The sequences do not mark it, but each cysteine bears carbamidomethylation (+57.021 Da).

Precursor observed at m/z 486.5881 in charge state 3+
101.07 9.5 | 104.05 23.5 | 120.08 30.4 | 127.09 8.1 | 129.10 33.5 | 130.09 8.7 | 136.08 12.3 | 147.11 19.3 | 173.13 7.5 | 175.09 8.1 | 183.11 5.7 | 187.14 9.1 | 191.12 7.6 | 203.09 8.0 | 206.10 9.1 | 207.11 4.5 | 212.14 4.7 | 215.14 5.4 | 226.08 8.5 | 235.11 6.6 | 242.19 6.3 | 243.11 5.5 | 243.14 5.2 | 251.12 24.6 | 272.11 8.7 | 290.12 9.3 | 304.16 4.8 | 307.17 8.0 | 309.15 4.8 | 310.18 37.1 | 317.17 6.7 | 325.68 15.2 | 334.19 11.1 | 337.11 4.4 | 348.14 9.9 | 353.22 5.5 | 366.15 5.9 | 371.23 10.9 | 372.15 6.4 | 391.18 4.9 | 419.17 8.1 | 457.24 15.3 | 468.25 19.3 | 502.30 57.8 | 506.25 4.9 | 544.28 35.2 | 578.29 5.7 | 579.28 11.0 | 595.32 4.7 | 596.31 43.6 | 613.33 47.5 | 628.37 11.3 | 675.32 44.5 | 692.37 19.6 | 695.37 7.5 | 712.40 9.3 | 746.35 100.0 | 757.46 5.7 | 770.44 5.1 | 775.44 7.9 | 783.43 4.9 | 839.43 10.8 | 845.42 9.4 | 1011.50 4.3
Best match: KIENQVAMSFYK (secure, 99%)
Formula: C66H104N16O19S
Precursor mass error: +2.8 ppm
Share of listed intensity explained: 68%
Protein: Mis18-binding protein 1 (MIS18BP1, Q6P0N0)
Taxon: Homo sapiens
Neutral mass: 1456.742 Da
Order taken from the database: K1-I2
Labelled peaks: 101.07 -> immonium Q, 104.05 -> immonium M, 120.08 -> immonium F, 129.10 -> y1-H2O, 130.09 -> y1-NH3, 136.08 -> immonium Y, 147.11 -> y1, 175.09 -> int. AM-CO, 203.09 -> int. AM, 207.11 -> int. SF-CO, 235.11 -> int. SF, 242.19 -> b2, 243.11 -> int. NQ, 243.14 -> b4++, 272.11 -> int. AMS-H2O, 290.12 -> int. AMS, 307.17 -> b5++, 310.18 -> y2, 348.14 -> int. MSF-H2O, 353.22 -> b3-H2O, 366.15 -> int. MSF, 371.23 -> b3, 372.15 -> int. ENQ, 457.24 -> y3, 468.25 -> b4-NH3, 544.28 -> y4, 595.32 -> b5-H2O, 596.31 -> b5-NH3, 613.33 -> b5, 675.32 -> y5, 695.37 -> b6-NH3, 712.40 -> b6, 746.35 -> y6, 783.43 -> b7, 845.42 -> y7

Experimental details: Origin (species): Homo sapiens. Recorded for this sample: strain: U2OS; treatment: hydroxyurea; time: 2 h; extract: His10-SUMO-2 conjugate purification (denaturing). Cleaved with trypsin. Fragmentation by HCD.